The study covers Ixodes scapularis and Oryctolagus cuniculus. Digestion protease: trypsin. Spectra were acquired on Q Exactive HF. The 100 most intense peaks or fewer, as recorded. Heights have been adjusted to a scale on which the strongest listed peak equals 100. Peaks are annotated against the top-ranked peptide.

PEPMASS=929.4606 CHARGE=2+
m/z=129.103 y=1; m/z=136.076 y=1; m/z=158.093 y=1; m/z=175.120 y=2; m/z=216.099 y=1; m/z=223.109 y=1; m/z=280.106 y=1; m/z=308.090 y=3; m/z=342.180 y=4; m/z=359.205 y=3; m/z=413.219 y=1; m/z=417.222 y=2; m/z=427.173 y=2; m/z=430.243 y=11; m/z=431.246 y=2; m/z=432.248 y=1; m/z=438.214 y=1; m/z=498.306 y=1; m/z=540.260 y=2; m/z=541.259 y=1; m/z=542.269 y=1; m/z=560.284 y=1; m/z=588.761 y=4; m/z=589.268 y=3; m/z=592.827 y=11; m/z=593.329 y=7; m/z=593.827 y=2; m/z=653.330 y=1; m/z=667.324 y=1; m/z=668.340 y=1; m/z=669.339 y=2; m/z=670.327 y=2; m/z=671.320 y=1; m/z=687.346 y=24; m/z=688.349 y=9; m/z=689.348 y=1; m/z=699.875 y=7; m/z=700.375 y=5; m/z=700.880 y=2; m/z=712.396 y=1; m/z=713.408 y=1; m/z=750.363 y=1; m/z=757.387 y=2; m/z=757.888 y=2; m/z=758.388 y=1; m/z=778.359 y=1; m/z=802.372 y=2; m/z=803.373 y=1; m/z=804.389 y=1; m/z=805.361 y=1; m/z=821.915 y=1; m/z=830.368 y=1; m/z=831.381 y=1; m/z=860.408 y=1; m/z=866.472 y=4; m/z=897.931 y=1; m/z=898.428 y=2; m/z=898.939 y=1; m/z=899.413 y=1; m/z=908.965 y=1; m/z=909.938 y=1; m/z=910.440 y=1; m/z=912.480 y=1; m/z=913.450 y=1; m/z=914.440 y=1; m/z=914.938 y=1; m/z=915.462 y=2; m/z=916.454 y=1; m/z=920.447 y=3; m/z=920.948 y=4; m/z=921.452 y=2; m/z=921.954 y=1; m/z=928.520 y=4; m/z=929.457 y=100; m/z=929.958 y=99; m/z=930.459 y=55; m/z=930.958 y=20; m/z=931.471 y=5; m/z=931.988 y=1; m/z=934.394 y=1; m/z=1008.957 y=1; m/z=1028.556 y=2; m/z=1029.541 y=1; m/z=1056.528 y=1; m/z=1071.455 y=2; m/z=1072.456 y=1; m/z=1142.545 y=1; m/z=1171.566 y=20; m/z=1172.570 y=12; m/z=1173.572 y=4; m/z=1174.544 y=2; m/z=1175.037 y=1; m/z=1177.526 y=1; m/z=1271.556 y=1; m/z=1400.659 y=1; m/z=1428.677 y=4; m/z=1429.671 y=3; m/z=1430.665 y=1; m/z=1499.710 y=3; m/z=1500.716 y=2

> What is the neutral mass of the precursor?
1856.907 Da, the result of (m/z minus 1.00728) times 2.

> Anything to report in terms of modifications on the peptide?
Modifications to report: none.

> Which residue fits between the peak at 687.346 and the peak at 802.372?
Gap 115.026: aspartate (D), residue mass 115.027.

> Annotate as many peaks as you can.
precursor(2+) (929.457), precursor(2+) M+1 (929.958), precursor(2+) M+2 (930.459), y6 (687.346), b10 (1171.566), precursor(2+) M+3 (930.958), b10 M+1 (1172.570), y10(2+) (592.827), y4 (430.243), y6 M+1 (688.349), y10(2+) M+1 (593.329), y12(2+) (699.875), y12(2+) M+1 (700.375), b10 M+2 (1173.572), y3-NH3 (342.180), b12 (1428.677), precursor-H2O(2+) M+1 (920.948), precursor-H2O(2+) (920.447), b12 M+1 (1429.671), b13 (1499.710), y3 (359.205), precursor-H2O(2+) M+2 (921.452), y7 (802.372), y1 (175.120), y4 M+1 (431.246), y12(2+) M+2 (700.880), b13 M+1 (1500.716), y9 (1028.556), y13(2+) (757.387), y10(2+) M+2 (593.827), y6-NH3 (670.327), y8 (915.462), y6-H2O (669.339), y13(2+) M+1 (757.888), y8-NH3 (898.428), y6 M+2 (689.348), b2 (216.099), b12 M+2 (1430.665), precursor-H2O(2+) M+3 (921.954), b9 (1056.528), y1-NH3 (158.093), int(DRLI) (498.306), y13(2+) M+2 (758.388), b7 (830.368), y7 M+1 (803.373), y5-NH3 (542.269), b13(2+) (750.363), y4-NH3 (413.219), y14(2+) (821.915), y4 M+2 (432.248)

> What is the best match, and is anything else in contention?
SQEDVDRLIDQEAPSR - 99%

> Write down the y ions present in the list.
y1, y3, y4, y6, y7, y8, y9, y10, y12, y13 and y14.